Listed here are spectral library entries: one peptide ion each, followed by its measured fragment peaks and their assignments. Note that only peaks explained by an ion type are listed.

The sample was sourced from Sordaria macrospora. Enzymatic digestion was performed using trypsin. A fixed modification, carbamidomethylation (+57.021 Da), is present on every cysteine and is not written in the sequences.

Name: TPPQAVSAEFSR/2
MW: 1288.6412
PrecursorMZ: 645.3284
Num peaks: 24
101.0716 1 Q immonium
102.0552 2 E immonium
120.0806 4 F immonium
171.1130 45 a2+
175.1189 5 y1+
198.1257 2 int. PQ-CO
199.1078 19 b2+
226.1182 9 int. PQ
278.1492 2 b3-H2O+
297.1552 7 int. PQA
323.1703 2 int. PPQ
396.2242 3 int. PQAV
409.2176 4 y3+
488.7440 2 y9-H2O++
493.2742 1 int. PPQAV
546.2781 19 y10++
594.8041 55 y11++
609.2977 5 y5+
696.3318 20 y6+
795.3972 18 y7+
866.4357 35 y8+
977.4659 3 y9-NH3+
994.4954 13 y9+
1091.5476 100 y10+
Confidence: 0.99

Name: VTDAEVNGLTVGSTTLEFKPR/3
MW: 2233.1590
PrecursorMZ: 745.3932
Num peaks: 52
159.0762 4 int. DA-CO
173.1284 30 a2+
175.1190 3 y1+
183.1124 6 b2-H2O+
187.0712 8 int. DA
201.0882 6 int. AE
201.1232 21 b2+
214.1186 2 int. VN
217.0816 6 int. TD
229.1187 1 int. EV
271.1392 4 int. VNG
272.1718 17 y2+
285.1561 8 int. NGL
288.1196 9 int. TDA
298.1394 11 b3-H2O+
300.1553 3 int. AEV
316.1140 12 int. DAE
316.1509 11 b3+
359.1908 1 a4+
369.1809 3 b4-H2O+
386.2041 3 int. NGLT
387.1879 7 b4+
400.2666 8 y3+
415.1801 4 int. DAEV
417.1605 10 int. TDAE
488.2329 3 a5+
498.2172 5 b5-H2O+
516.2300 12 b5+
547.3351 14 y4+
597.2858 1 b6-H2O+
615.3002 1 b6+
668.3608 4 y12++
676.3766 11 y5+
786.3711 1 b8+
789.4637 9 y6+
801.9329 1 y15-NH3++
859.9758 3 y16++
881.4297 1 b9-H2O+
890.5068 13 y7+
915.9904 1 y17-NH3++
982.4854 1 b10-H2O+
991.5616 7 y8+
1009.0215 1 y19-NH3++
1078.5890 15 y9+
1117.5898 5 y10-H2O+
1135.6128 100 y10+
1234.6870 36 y11+
1335.7247 48 y12+
1448.8167 1 y13+
1505.8280 9 y14+
1602.8535 1 y15-NH3+
1619.8660 15 y15+
Confidence: 0.99

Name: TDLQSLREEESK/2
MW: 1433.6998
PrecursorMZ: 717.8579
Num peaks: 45
101.0695 13 Q immonium
101.1075 3 K immonium
129.1026 45 y1-H2O+
130.0862 20 y1-NH3+
147.1126 45 y1+
189.0872 14 a2+
201.1233 6 int. SL
216.0978 2 int. QS
216.1345 24 y2-H2O+
217.0819 47 b2+
217.1185 2 y2-NH3+
229.1187 2 int. DL
234.1445 100 y2+
242.1493 15 int. LQ
330.1653 21 b3+
345.1764 18 y3-H2O+
357.1795 2 int. DLQ
363.1880 16 y3+
458.2259 5 b4+
492.2283 10 y4+
544.7686 2 y9-NH3++
545.2589 2 b5+
553.2798 4 y9++
609.8210 54 y10++
621.2700 4 y5+
667.3300 9 y11++
760.3352 4 y6-NH3+
777.3727 18 y6+
814.4469 6 b7+
890.4597 20 y7+
915.4916 3 a8+
943.4714 14 b8+
959.4719 18 y8-H2O+
960.4540 10 y8-NH3+
977.4886 86 y8+
1044.5332 5 a9+
1072.5295 36 b9+
1087.5360 10 y9-H2O+
1088.5111 13 y9-NH3+
1105.5503 39 y9+
1173.5691 23 a10+
1201.5687 98 b10+
1218.6410 17 y10+
1270.5779 4 b11-H2O+
1288.5967 28 b11+
Confidence: 0.99

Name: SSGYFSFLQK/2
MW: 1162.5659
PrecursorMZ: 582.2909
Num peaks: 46
84.0448 10 Q-NH3 immonium
84.0810 7 K-NH3 immonium
86.0966 21 L/I immonium
101.0710 7 Q immonium
120.0806 29 F immonium
127.0507 1 int. SG-H2O
129.1022 12 y1-H2O+
130.0858 8 y1-NH3+
136.0754 78 Y immonium
145.0606 2 int. SG
147.0762 56 a2+
147.1125 16 y1+
157.0605 17 b2-H2O+
175.0707 43 b2+
193.0968 36 int. GY-CO
207.1117 3 int. FS-CO
214.0819 41 b3-H2O+
221.0909 8 int. GY
232.0929 16 b3+
233.1637 1 int. FL-CO
235.1064 10 int. FS
242.1506 10 int. LQ
257.1605 16 y2-H2O+
258.1445 26 y2-NH3+
261.1591 2 int. FL
275.1709 22 y2+
283.1435 8 int. YF-CO
308.1230 5 int. SGY
311.1372 2 int. YF
348.1908 4 int. SFL
364.1641 10 int. FSF-H2O
367.1606 27 a4+
377.1409 2 b4-H2O+
382.1735 9 int. FSF
385.2153 2 y6++
388.2535 19 y3+
395.1538 4 b4+
495.2620 3 y8++
535.3228 17 y4+
605.3240 2 y5-NH3+
622.3561 65 y5+
751.4170 3 y6-H2O+
752.3967 3 y6-NH3+
769.4226 100 y6+
932.4878 19 y7+
989.5044 47 y8+
Confidence: 0.99